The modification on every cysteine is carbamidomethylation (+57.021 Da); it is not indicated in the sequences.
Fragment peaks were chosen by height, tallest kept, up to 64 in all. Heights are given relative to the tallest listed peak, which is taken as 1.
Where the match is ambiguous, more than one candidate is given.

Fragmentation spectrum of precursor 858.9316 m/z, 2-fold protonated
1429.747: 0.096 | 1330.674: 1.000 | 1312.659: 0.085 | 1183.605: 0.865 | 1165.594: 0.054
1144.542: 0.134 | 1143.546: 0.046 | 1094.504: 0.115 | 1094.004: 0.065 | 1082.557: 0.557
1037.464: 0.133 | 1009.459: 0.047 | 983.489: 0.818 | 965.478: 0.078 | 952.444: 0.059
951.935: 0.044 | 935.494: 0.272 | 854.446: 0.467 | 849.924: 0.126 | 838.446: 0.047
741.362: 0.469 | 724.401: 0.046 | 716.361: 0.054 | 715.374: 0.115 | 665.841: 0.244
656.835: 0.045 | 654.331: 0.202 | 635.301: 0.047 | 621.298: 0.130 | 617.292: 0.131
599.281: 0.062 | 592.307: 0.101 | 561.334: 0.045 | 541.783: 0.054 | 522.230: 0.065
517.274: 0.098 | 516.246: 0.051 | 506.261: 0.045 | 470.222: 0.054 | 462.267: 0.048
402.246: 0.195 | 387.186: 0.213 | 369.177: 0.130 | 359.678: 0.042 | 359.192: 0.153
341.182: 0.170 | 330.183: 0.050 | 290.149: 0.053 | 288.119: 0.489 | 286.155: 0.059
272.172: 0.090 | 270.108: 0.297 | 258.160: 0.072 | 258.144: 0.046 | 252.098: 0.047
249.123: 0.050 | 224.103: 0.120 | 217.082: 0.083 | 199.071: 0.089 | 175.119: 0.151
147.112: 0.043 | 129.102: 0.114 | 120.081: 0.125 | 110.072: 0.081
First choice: ESAVFTVELSHDNIR (99%)
Modified residues: none; Precursor mass error: +0.5 ppm; Matched intensity: 77%; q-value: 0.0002; Protein: Titin (TTN, Q8WZ42); Order taken from the database: E1-S2, N13-I14
Fragment ions:
110.07 → immonium H
120.08 → immonium F
175.12 → y1
199.07 → b2-H2O
217.08 → b2
249.12 → int. FT
258.14 → int. SAV
270.11 → b3-H2O
288.12 → b3
359.19 → a4
369.18 → b4-H2O
387.19 → b4
402.25 → y3
516.25 → b5-H2O
517.27 → y4
541.78 → y9++
592.31 → y10++
617.29 → b6-H2O
635.30 → b6
654.33 → y5
656.84 → y11-H2O++
665.84 → y11++
715.37 → y12++
716.36 → b7-H2O
741.36 → y6
849.92 → precursor-H2O++
854.45 → y7
965.48 → y8-H2O
983.49 → y8
1082.56 → y9
1165.59 → y10-H2O
1183.61 → y10
1312.66 → y11-H2O
1330.67 → y11
1429.75 → y12

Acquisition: Sample from Homo sapiens. Sample conditions: material: right atrium biopsy; clinical group: mitral valve regurgitation; fraction: 7. Protein cleavage by trypsin. Tandem mass spectra were obtained on Q Exactive by means of HCD fragmentation.